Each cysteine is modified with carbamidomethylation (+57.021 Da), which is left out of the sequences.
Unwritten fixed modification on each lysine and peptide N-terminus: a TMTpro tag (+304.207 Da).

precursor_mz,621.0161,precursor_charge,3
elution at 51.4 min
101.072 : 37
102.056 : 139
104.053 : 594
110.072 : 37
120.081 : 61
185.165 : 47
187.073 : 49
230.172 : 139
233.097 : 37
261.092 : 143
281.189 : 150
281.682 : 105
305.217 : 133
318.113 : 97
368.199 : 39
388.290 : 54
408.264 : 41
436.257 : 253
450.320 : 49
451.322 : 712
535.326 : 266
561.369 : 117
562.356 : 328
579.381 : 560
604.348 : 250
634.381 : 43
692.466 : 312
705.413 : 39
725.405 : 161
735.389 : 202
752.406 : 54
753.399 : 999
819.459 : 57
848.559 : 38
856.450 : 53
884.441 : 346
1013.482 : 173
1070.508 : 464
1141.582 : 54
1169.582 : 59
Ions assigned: immonium Q = 101.072; immonium E = 102.056; immonium M = 104.053; internal EG = 187.073; internal ME-CO = 233.097; internal ME = 261.092; y2-NH3++ = 281.682; tag ion = 305.217; internal MEG = 318.113; a1 = 408.264; b1 = 436.257; y1 = 451.322; b2 = 535.326; y2-H2O = 561.369; y2-NH3 = 562.356; y2 = 579.381; b3-H2O = 604.348; y3 = 692.466; a4 = 725.405; b4-H2O = 735.389; b4 = 753.399; y5 = 848.559; a5 = 856.450; b5 = 884.441; b6 = 1013.482; b7 = 1070.508; a8 = 1141.582; b8 = 1169.582
Peptide: MVSMMEGVIQK
ID confidence: 99%
Close rivals: none
PTMs: only the fixed ones
Formula: C68[13C]14H143N15[15N]4O22S3
Error: +5.2 ppm
Explained intensity: 90%
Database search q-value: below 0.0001
Protein match: Afadin (Afdn, Q9QZQ1)
Organism: Mus musculus
Residues whose order the peaks leave open: S3-M4

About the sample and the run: Derived from Mus musculus. Recorded for this sample: material: medial prefrontal cortex. Proteolytic enzyme: trypsin. The instrument in this experiment was Orbitrap Fusion Lumos.